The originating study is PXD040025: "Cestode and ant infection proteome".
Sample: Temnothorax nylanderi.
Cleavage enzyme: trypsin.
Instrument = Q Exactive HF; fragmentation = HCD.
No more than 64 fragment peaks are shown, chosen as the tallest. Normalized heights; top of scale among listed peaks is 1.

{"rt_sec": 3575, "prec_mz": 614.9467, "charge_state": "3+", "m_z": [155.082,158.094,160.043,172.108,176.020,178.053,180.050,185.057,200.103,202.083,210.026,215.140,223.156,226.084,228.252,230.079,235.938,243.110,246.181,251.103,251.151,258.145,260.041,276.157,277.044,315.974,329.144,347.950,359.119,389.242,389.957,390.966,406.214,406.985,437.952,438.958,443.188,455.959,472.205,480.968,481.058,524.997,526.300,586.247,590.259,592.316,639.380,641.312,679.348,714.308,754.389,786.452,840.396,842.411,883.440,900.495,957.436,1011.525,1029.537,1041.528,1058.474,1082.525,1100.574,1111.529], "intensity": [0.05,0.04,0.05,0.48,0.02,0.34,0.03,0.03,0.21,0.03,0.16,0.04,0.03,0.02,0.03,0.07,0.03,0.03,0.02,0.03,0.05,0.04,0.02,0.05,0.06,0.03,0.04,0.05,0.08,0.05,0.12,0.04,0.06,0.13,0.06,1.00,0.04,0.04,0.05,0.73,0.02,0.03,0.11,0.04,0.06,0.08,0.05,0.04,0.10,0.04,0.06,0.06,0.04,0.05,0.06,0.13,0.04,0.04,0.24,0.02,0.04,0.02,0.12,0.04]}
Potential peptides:
* [Carbamidomethyl]-GDELNQATDYSSVC[Carbamidomethyl]VK (confidence 0.40)
Observed mass: 1841.818 Da
Marked peaks: {"202.083": "a2", "230.079": "b2", "246.181": "y2", "359.119": "b3", "406.214": "y3", "472.205": "b4", "586.247": "b5", "592.316": "y5", "679.348": "y6", "714.308": "b6", "842.411": "y7", "957.436": "y8", "1058.474": "y9", "1111.529": "y10-H2O"}